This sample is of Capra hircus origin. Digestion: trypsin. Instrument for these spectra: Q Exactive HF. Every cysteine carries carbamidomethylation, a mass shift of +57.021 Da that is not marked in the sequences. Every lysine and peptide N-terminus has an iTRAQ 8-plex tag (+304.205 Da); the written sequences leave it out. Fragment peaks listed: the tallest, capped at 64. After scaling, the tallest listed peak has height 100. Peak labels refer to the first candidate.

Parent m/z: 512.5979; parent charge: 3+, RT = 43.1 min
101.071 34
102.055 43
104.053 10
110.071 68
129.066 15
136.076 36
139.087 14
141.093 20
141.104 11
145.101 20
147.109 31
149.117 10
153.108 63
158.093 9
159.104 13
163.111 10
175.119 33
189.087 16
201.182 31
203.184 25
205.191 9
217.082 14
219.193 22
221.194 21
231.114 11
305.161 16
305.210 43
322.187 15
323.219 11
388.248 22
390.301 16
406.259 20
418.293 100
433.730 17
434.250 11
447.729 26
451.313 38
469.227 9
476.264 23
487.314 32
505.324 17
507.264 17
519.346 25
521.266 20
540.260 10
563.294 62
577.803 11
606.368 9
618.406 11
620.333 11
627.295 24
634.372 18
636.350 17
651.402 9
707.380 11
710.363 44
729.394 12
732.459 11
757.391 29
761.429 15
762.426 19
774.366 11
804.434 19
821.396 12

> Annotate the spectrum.
175.119,y1
322.187,y2
469.227,y3
540.260,y4
627.295,y5
774.366,y6
418.293,b1
505.324,b2
634.372,b3
762.426,b4
158.093,y1-NH3
305.161,y2-NH3
476.264,y4-CH4SO
563.294,y5-CH4SO
710.363,y6-CH4SO
487.314,b2-H2O
390.301,a1
606.368,a3
101.071,Imm-Q
102.055,Imm-E
104.053,Imm-M

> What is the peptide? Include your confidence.
ISEQFSAM[Oxidation]FR
Reliability: secure
Also possible: -

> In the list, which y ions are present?
y1, y2, y3, y4, y5 and y6.

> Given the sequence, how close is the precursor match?
The m/z calculates to 512.5992, so the error is -2.5 ppm.

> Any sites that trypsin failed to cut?
None.

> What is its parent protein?
Tubulin beta chain (TUBB6, A0A452G1A9), residues 381 to 390; the same sequence is also encoded elsewhere (other genes: 1).